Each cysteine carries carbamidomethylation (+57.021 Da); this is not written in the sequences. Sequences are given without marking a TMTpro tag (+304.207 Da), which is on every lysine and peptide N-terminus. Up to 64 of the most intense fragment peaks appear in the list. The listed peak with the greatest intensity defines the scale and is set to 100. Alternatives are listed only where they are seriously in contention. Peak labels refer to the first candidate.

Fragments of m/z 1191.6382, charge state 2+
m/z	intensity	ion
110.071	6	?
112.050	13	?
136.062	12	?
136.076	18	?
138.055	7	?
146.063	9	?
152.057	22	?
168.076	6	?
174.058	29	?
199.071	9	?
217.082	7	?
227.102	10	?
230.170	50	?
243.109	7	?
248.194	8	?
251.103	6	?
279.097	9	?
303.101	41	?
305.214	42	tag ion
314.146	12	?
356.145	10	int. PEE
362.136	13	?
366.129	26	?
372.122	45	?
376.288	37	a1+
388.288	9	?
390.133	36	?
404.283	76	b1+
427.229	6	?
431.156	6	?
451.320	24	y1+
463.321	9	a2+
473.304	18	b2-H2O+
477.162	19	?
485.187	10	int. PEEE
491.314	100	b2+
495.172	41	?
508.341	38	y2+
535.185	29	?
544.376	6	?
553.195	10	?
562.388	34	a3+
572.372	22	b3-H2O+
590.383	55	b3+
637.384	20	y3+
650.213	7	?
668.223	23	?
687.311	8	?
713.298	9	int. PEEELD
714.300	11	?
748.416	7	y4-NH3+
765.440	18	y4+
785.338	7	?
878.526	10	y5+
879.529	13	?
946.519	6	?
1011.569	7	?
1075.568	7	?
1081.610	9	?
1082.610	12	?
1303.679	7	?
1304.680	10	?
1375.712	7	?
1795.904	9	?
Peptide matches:
1. VSVPEEELDAMLQEGK | almost certain
Mods: only the fixed ones
Calculated mass: 2381.2645 Da
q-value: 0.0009
Protein: Myosin regulatory light chain 2, atrial isoform (MYL7, Q01449)
Location: 67-82
Species: Homo sapiens
Neutral mass: 2381.262 Da
Residues whose order the peaks leave open: P4-M11

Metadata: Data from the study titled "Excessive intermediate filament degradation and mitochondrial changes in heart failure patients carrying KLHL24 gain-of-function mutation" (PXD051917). The origin of the sample is Homo sapiens. Protease: trypsin. Instrument used: Orbitrap Exploris 480. Fragmentation used: HCD.